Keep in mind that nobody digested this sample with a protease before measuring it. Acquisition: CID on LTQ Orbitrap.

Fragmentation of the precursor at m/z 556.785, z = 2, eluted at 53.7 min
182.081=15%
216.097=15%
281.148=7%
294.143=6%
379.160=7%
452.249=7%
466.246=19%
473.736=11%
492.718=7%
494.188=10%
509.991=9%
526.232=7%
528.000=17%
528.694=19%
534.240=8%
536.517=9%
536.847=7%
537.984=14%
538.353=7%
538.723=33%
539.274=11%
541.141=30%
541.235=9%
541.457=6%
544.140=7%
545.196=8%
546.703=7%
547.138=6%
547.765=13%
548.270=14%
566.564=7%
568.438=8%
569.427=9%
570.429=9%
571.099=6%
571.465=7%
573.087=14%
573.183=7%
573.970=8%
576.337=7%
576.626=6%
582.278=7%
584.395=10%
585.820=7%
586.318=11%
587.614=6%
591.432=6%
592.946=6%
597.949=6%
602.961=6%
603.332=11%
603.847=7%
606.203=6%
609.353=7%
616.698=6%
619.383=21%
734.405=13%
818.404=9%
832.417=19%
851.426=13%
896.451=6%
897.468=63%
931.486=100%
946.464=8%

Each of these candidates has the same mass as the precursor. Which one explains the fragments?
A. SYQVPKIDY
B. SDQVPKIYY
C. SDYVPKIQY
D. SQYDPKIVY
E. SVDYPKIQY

Best fit: D
The b and y ion matches total 5 for A, 4 for B, 3 for C, 11 for D and 3 for E.

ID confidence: secure
Peak identities: 182.081 y1+, 281.148 y2+, 619.383 y5+, 734.405 y6+, 897.468 y7+, 216.097 b2+, 379.160 b3+, 494.188 b4+, 832.417 b7+, 931.486 b8+, 466.246 b8++, 548.270 parent-NH3++
Probable second peptide in the scan: SQKIETMQF, charge 2, m/z 556.28; its peaks: 294.143 y2+, 526.232 y4+, 586.318 b5+, 818.404 b7+, 896.451 y7+, 946.464 b8+